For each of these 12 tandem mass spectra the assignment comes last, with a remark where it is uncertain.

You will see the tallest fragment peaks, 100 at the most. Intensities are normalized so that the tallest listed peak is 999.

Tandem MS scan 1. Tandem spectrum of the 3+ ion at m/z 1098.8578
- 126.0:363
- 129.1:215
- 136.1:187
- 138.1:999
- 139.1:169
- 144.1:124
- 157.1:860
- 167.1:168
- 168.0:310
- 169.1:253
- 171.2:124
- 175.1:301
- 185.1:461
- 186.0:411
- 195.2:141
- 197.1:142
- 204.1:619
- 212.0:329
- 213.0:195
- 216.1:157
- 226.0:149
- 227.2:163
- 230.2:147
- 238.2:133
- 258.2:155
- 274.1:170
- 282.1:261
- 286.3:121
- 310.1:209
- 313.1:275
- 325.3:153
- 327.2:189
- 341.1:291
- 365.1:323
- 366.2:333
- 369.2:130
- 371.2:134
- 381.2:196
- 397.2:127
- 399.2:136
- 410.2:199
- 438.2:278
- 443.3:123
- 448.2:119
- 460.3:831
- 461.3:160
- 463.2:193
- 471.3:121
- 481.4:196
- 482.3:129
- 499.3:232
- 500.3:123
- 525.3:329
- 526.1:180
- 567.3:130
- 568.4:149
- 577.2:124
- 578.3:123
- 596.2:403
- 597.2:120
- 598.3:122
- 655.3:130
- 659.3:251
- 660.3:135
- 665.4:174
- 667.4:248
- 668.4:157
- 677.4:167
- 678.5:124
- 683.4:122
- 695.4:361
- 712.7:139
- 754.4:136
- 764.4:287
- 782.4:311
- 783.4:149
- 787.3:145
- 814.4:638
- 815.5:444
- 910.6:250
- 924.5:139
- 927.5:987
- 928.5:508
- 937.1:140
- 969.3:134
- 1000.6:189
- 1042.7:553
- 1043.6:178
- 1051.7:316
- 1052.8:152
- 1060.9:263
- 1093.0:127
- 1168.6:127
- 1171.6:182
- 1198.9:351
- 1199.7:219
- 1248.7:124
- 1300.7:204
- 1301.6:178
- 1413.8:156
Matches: none found

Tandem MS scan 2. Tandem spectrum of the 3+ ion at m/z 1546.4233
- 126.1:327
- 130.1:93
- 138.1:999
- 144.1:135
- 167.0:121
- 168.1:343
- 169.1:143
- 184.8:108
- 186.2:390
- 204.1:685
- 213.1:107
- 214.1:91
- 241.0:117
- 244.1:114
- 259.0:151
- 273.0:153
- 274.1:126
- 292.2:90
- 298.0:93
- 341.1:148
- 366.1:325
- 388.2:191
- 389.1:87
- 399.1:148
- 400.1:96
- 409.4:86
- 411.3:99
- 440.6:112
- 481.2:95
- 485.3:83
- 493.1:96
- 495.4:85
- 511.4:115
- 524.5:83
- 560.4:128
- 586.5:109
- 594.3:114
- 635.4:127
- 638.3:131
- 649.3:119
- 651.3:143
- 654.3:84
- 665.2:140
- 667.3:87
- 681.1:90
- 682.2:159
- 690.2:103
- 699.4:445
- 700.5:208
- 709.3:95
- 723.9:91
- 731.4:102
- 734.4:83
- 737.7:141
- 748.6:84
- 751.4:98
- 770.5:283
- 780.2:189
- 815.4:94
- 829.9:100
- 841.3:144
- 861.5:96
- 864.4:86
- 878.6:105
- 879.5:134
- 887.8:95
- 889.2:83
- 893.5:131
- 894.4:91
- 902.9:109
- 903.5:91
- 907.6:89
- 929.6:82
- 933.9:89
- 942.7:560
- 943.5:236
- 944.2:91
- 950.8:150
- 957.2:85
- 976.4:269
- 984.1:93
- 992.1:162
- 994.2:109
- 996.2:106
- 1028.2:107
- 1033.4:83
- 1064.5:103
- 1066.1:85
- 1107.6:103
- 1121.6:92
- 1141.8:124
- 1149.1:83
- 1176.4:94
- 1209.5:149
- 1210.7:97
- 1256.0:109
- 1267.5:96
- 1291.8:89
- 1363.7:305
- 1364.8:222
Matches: unassigned

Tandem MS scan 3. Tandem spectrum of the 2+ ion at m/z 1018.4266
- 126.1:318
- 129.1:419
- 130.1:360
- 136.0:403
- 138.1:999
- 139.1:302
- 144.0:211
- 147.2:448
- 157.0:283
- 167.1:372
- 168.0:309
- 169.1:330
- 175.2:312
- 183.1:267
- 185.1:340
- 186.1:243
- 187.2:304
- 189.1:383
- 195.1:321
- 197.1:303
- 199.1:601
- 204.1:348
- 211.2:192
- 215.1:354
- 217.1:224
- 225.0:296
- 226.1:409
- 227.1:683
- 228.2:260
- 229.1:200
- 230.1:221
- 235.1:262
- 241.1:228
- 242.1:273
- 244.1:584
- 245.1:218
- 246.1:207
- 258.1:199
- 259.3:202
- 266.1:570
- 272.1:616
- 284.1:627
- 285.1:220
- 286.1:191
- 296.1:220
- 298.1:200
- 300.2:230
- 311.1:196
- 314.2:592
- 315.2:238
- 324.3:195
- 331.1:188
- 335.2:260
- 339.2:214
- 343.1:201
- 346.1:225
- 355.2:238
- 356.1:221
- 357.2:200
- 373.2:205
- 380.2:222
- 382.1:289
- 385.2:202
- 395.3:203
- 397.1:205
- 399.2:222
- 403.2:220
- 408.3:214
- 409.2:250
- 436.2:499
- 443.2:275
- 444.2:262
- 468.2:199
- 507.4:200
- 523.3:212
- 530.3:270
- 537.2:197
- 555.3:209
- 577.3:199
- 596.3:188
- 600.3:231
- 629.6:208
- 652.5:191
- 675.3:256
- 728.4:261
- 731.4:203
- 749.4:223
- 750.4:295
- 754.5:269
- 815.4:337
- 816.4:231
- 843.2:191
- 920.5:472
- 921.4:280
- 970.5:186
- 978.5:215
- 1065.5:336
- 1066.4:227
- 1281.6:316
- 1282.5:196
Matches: unidentified

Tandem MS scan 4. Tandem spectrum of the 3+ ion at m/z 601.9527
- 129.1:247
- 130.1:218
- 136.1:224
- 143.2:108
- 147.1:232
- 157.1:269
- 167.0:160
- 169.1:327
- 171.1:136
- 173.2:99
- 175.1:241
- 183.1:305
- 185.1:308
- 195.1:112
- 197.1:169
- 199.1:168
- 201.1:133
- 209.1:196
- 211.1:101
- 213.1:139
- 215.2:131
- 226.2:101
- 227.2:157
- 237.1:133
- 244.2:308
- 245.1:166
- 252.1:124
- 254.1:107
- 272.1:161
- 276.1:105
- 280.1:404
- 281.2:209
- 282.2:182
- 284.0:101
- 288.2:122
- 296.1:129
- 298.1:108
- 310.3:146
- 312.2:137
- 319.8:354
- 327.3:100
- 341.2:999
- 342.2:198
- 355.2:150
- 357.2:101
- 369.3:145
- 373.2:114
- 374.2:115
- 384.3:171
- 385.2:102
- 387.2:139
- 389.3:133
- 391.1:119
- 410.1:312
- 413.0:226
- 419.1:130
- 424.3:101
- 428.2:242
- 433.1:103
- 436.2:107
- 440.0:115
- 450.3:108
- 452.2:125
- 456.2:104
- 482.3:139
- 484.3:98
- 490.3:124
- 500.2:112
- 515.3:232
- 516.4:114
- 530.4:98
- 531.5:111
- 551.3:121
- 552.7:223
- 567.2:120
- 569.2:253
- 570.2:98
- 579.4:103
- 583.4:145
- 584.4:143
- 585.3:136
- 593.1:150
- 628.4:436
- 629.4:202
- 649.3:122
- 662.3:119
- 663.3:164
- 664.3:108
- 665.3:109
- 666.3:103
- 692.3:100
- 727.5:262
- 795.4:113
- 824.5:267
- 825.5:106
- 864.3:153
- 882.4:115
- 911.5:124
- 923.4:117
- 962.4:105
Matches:
  SPSDLS[Phospho]PESPVLSSPPK: 0.90
Matched peaks: 129.1 is y1-18, 147.1 is y1, 157.1 is a2, 185.1 is b2, 226.2 is y2-18, 227.2 is y2-17, 244.2 is y2, 254.1 is b3-18, 272.1 is b3, 341.2 is y3, 387.2 is b4, 413.0 is y8^2+, 428.2 is y4, 456.2 is y9^2+, 490.3 is b10-98^2+, 500.2 is b5, 515.3 is y5, 569.2 is b6-98 or y11^2+, 628.4 is y6, 629.4 is y6 isotope, 727.5 is y7, 795.4 is b8-98, 824.5 is y8, 825.5 is y8 isotope, 882.4 is b9-98, 911.5 is y9

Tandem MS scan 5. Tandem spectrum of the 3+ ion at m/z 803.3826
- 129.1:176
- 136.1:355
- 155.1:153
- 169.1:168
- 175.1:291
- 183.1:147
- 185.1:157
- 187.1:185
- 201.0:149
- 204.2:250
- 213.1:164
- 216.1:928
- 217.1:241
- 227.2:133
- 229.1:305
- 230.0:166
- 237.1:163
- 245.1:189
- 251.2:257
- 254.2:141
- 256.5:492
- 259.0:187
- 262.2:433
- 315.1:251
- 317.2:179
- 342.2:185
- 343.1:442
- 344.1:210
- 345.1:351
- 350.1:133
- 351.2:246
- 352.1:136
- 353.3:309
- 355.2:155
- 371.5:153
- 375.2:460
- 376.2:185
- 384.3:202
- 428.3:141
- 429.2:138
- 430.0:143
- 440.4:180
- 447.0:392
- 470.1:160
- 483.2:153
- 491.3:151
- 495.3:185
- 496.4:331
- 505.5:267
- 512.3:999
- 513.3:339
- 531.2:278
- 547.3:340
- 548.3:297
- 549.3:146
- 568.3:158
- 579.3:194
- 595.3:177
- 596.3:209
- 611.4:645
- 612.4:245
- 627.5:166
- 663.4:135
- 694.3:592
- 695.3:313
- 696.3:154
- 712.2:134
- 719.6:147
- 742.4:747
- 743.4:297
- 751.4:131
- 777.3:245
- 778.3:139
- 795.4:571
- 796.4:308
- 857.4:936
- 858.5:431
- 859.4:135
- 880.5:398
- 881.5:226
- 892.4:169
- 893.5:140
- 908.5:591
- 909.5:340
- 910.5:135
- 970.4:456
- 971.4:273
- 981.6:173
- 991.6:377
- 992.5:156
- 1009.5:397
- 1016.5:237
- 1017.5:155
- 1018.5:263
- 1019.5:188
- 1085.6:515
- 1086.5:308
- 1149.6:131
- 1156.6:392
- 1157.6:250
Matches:
  VPRPEDTLT[Phospho]YADLDMVHLSR: 0.60
  VPRPEDTLTY[Phospho]ADLDMVHLSR: 0.35
The peaks do not settle the modification site.
Matched peaks for the leading candidate: 136.1 is immonium Y, 169.1 is a2, 175.1 is y1, 245.1 is y2-17, 262.2 is y2, 353.3 is b3, 375.2 is y3, 496.4 is b9-98^2+, 512.3 is y4, 513.3 is y4 isotope, 579.3 is b5, 611.4 is y5, 612.4 is y5 isotope, 694.3 is b6, 695.3 is b6 isotope, 742.4 is y6, 743.4 is y6 isotope, 795.4 is b7, 796.4 is b7 isotope, 857.4 is y7, 858.5 is y7 isotope, 908.5 is b8, 909.5 is b8 isotope, 970.4 is y8, 971.4 is y8 isotope, 991.6 is b9-98, 992.5 is b9-98 isotope, 1085.6 is y9, 1086.5 is y9 isotope, 1156.6 is y10, 1157.6 is y10 isotope

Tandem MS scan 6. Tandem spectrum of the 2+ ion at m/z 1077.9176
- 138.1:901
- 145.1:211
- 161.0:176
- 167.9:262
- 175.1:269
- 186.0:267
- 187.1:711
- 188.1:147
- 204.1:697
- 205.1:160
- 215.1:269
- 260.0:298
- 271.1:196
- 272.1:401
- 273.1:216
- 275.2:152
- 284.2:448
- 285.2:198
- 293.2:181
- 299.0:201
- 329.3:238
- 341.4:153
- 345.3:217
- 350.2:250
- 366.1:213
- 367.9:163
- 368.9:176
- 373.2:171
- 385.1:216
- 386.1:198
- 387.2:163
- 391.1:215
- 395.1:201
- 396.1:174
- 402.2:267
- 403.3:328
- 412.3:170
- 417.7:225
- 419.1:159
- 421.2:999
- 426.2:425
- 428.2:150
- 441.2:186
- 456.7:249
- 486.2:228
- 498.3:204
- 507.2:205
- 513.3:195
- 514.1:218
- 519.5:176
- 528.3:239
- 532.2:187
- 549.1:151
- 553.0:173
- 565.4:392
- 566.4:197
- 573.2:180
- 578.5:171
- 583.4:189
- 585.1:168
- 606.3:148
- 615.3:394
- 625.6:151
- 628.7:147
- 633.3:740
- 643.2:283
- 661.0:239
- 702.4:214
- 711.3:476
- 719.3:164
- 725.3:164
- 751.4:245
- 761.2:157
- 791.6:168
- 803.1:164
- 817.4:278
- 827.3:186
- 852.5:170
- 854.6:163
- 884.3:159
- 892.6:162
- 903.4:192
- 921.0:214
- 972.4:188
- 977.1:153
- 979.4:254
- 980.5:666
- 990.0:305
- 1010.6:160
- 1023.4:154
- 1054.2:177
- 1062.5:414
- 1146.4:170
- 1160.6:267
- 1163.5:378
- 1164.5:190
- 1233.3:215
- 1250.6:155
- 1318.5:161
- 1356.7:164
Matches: none found

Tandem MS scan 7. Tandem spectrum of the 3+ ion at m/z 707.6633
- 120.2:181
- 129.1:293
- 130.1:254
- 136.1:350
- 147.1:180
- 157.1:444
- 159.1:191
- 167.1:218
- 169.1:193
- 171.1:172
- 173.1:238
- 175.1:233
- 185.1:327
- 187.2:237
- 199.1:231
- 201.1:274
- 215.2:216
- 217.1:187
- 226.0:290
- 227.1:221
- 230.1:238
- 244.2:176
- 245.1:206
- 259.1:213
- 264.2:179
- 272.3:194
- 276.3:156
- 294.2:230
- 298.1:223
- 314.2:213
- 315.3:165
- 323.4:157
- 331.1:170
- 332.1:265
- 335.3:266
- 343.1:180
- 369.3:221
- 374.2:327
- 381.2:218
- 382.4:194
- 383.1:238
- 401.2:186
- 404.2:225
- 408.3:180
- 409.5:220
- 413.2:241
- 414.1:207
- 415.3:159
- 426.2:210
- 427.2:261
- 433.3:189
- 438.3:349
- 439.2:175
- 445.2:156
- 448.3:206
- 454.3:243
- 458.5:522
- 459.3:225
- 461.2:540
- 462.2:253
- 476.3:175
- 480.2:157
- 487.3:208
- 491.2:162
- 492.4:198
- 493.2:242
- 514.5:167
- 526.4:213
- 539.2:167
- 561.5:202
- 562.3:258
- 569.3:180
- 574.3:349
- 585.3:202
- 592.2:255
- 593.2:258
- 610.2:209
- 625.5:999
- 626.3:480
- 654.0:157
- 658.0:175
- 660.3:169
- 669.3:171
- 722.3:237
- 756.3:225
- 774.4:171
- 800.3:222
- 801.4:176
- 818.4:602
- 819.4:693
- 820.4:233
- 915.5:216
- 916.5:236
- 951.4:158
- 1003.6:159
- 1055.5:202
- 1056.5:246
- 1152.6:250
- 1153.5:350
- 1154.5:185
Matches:
  SPFEIISPPAS[Phospho]PPEMTGQR: 0.90
  SPFEIIS[Phospho]PPASPPEMTGQR: 0.05
The peaks do not settle the modification site.
Matched peaks for the leading candidate: 120.2 is immonium F, 157.1 is a2 or y1-18, 167.1 is b2-18, 175.1 is y1, 185.1 is b2, 332.1 is b3, 343.1 is y3-17, 458.5 is y8^2+, 461.2 is y4 or b4, 574.3 is b5, 592.2 is y5, 625.5 is y12-98^2+ or y11^2+, 756.3 is b7-18 or b14-18^2+, 774.4 is y14^2+ or b7, 800.3 is y7-18, 818.4 is y7, 915.5 is y8, 1055.5 is y10-98, 1153.5 is y10, 1154.5 is y10 isotope

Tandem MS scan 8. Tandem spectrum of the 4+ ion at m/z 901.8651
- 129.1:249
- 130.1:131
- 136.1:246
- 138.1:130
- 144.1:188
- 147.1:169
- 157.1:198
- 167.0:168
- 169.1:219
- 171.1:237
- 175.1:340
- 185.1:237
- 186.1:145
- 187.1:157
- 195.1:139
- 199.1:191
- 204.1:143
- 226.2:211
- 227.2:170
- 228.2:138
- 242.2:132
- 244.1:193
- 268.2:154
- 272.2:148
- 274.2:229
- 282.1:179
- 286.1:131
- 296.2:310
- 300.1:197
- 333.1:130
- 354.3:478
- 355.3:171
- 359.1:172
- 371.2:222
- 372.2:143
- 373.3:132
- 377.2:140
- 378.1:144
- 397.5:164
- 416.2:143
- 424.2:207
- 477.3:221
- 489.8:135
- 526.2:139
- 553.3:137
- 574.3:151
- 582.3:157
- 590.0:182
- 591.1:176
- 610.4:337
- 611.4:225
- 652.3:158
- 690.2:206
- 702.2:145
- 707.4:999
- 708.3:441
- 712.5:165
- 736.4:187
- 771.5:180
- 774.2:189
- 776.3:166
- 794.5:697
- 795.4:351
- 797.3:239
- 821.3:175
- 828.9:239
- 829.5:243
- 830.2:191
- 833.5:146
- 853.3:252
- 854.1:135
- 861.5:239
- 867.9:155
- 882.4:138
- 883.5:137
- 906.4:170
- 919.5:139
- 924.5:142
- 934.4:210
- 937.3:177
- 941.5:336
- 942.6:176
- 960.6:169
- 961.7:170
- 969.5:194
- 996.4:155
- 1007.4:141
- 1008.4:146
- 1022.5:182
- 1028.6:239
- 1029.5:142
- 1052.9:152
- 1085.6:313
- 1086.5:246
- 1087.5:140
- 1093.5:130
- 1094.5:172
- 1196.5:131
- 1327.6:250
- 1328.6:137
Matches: unknown

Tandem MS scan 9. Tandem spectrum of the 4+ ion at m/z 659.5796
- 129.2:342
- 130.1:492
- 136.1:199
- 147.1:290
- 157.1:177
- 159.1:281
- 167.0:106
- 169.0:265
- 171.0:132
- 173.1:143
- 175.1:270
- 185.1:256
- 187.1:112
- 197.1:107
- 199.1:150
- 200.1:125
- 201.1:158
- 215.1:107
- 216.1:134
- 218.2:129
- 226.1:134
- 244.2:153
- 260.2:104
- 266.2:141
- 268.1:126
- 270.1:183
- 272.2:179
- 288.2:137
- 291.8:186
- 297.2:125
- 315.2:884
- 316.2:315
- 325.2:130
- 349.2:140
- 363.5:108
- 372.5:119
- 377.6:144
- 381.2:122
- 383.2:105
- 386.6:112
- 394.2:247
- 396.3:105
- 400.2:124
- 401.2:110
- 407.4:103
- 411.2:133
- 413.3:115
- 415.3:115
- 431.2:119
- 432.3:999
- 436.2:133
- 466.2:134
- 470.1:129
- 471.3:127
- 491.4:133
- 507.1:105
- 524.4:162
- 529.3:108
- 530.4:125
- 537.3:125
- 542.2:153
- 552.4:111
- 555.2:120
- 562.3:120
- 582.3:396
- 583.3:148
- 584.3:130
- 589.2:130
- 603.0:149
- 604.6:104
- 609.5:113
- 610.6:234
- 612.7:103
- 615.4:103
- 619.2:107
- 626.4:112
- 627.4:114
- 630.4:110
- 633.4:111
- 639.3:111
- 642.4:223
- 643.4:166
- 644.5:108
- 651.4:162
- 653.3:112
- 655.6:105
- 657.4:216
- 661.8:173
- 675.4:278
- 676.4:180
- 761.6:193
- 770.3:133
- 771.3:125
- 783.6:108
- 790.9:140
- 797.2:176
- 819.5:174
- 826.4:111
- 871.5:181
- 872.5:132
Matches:
  KPPAPPSPVQSQS[Phospho]PSTNWSPAVPAK: 0.45
  KPPAPPSPVQSQSPSTNWS[Phospho]PAVPAK: 0.20
  KPPAPPSPVQS[Phospho]QSPSTNWSPAVPAK: 0.20
  KPPAPPSPVQSQSPS[Phospho]TNWSPAVPAK: 0.05
The peaks do not settle the modification site.
Matched peaks for the leading candidate: 129.2 is y1-18, 130.1 is y1-17, 147.1 is y1, 159.1 is immonium W, 201.1 is y2-17, 218.2 is y2, 226.1 is b2, 315.2 is y3, 394.2 is b4, 582.3 is y6, 583.3 is y6 isotope, 642.4 is b13-98^2+, 651.4 is y7-18, 675.4 is b7, 783.6 is b15^2+, 871.5 is b9

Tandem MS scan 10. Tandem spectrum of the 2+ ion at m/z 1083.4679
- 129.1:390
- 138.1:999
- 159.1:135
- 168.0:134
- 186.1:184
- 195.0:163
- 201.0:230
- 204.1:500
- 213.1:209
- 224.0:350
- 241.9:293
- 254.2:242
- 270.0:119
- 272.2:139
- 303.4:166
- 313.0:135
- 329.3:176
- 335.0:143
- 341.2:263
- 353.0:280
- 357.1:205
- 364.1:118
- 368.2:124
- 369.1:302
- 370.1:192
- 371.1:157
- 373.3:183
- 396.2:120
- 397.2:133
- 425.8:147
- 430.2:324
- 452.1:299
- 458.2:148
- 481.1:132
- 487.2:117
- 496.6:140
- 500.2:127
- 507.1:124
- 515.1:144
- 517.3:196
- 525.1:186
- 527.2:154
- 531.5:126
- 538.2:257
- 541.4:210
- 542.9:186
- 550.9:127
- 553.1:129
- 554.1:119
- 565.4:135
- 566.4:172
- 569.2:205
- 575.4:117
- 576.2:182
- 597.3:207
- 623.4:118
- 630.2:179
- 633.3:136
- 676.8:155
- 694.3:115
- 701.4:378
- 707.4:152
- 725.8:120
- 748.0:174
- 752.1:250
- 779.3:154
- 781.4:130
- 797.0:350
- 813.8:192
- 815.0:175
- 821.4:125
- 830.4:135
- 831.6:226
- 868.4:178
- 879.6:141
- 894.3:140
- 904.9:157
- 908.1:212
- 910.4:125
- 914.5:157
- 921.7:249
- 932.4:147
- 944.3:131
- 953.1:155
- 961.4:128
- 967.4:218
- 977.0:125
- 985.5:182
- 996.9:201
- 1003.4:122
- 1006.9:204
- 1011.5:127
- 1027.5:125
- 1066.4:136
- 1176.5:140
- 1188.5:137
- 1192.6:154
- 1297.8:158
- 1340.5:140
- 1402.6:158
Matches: unassigned

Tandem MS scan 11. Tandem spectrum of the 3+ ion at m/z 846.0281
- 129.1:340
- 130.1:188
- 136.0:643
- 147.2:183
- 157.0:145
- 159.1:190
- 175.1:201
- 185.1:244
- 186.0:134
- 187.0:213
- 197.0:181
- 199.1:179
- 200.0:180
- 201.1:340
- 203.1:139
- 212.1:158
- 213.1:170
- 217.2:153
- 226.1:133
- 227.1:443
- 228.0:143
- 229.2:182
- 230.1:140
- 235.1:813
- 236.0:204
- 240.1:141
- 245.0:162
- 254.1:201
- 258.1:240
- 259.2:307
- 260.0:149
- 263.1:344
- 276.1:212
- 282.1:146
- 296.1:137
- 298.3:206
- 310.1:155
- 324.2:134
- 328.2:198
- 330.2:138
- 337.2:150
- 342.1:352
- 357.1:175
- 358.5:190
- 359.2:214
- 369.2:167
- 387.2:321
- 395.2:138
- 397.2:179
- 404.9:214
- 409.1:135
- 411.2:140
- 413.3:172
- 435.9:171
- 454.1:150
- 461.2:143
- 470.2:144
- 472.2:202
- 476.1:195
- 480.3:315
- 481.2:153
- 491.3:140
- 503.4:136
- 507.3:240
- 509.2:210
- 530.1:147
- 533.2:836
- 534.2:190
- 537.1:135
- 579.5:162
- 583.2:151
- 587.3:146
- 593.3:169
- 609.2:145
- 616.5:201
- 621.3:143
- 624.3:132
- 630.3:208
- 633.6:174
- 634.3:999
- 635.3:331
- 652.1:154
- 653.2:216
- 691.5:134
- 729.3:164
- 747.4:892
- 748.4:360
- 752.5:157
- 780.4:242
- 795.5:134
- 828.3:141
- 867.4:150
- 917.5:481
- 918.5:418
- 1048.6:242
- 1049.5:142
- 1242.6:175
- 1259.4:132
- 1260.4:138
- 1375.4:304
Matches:
  YVEDTDGSS[Phospho]PEDLMAVLTGAEEK: 0.75
  YVEDTDGS[Phospho]SPEDLMAVLTGAEEK: 0.15
  YVEDT[Phospho]DGSSPEDLMAVLTGAEEK: 0.10
The peaks do not settle the modification site.
Matched peaks for the leading candidate: 129.1 is y1-18, 136.0 is immonium Y, 147.2 is y1, 203.1 is y3^2+, 235.1 is a2, 258.1 is y2-18, 263.1 is b2, 276.1 is y2, 387.2 is y3-18, 476.1 is y4, 507.3 is b4, 533.2 is y5, 534.2 is y5 isotope, 634.3 is y6, 635.3 is y6 isotope, 747.4 is y7, 748.4 is y7 isotope, 867.4 is b8, 917.5 is y9, 1048.6 is y10, 1049.5 is y10 isotope, 1260.4 is b11, 1375.4 is b12

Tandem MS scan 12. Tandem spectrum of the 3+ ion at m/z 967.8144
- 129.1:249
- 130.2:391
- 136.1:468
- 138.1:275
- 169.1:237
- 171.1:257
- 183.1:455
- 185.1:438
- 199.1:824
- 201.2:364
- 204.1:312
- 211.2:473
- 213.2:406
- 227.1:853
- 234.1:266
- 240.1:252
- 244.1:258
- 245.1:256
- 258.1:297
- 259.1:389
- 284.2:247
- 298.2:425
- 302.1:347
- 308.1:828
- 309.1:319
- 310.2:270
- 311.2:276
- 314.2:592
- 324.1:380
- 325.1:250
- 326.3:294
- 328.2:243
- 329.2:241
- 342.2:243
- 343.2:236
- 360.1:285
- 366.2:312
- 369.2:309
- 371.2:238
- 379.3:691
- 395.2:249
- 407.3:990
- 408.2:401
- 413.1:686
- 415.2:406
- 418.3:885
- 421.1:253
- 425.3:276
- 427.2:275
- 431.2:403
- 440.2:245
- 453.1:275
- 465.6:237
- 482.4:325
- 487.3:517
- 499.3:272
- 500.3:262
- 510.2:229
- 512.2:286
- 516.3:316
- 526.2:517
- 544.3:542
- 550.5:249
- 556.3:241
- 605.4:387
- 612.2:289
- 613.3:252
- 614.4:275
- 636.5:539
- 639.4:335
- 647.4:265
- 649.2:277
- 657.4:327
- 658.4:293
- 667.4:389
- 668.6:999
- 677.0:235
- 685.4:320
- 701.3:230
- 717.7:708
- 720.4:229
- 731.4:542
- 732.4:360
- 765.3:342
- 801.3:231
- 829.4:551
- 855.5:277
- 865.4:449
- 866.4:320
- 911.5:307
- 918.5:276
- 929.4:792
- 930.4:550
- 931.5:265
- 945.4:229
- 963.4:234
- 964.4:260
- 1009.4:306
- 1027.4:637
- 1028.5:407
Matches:
  ETEALLQSIGISPEPPLVPTPM[Oxidation]S[Phospho]PSSK: 0.98
Matched peaks: 234.1 is y2, 342.2 is b3-18, 360.1 is b3, 418.3 is y4, 431.2 is b4, 487.3 is y5-98, 544.3 is b5, 639.4 is b6-18, 657.4 is b6, 717.7 is y13^2+, 731.4 is y7-98, 829.4 is y7, 855.5 is b8-17, 1027.4 is y9, 1028.5 is y9 isotope

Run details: The sample originates from Mus musculus. Instrument used: Orbitrap Fusion Lumos. Expect fragment mass errors of up to 0.5 m/z.